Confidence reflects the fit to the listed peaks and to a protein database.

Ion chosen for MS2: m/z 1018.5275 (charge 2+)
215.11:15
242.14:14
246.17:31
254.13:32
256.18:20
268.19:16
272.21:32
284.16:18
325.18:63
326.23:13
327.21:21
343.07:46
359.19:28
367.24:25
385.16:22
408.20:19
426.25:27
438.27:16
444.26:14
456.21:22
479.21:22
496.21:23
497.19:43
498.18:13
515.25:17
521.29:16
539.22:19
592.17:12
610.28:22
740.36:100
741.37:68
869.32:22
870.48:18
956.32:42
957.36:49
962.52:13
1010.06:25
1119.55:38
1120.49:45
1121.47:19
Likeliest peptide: IGLTATASTTYSEPFHIAR (confident)
Modified residues: none
Calculated monoisotopic mass: 2035.0375 Da
Backbone bonds with an ion: 10 of 18
Order not fixed by the main ion series: I1-L3, T6-T10, P14-F15, A18-R19
Fragment matches: 246.17 -> y2, 359.19 -> y3, 496.21 -> y4, 740.36 -> y6, 869.32 -> y7, 956.32 -> y8, 1119.55 -> y9, 284.16 -> b3, 385.16 -> b4, 456.21 -> b5, 479.21 -> y4-NH3, 367.24 -> b4-H2O, 438.27 -> b5-H2O, 539.22 -> b6-H2O, 610.28 -> b7-H2O, 256.18 -> a3

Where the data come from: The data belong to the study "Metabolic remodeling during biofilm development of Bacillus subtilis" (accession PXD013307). The sample derives from Bacillus subtilis subsp. subtilis NCIB 3610 = ATCC 6051 = DSM 10. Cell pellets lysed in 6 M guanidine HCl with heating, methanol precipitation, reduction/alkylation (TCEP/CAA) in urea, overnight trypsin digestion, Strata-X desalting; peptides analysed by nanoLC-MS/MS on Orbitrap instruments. Experimental condition: strain: NCIB 3610; material: pellicle biofilm cells; time: 28 h. Proteins were subjected to digestion with trypsin. Note that fragmentation was by HCD. Fragment m/z values are accurate only to about 0.5.